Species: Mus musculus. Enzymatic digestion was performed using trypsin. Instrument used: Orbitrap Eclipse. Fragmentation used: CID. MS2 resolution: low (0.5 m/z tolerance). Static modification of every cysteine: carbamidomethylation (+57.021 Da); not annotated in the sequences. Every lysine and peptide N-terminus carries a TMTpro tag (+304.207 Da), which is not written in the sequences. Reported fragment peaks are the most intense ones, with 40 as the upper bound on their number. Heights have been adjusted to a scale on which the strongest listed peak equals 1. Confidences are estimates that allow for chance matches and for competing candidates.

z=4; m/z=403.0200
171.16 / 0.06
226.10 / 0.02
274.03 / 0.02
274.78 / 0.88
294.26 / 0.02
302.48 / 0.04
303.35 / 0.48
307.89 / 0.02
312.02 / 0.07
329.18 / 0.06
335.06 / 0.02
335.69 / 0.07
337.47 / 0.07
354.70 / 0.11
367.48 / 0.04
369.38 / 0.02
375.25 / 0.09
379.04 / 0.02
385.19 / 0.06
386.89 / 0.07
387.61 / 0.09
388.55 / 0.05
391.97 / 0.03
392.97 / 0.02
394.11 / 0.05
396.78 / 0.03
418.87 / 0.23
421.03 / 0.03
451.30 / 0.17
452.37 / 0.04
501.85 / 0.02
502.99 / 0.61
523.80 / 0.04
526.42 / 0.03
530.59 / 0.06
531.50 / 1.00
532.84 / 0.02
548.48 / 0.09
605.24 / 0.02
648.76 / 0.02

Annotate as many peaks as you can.
y1 at 451.30; y2 at 548.48; y2^2 at 274.78; y3^2 at 303.35; y5^2 at 387.61; b2^2 at 418.87; b4^2 at 502.99; b5^2 at 531.50; y1 13C at 452.37

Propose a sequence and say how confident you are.
KVPAGPK, 95%

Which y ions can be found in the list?
y1, y2, y3 and y5.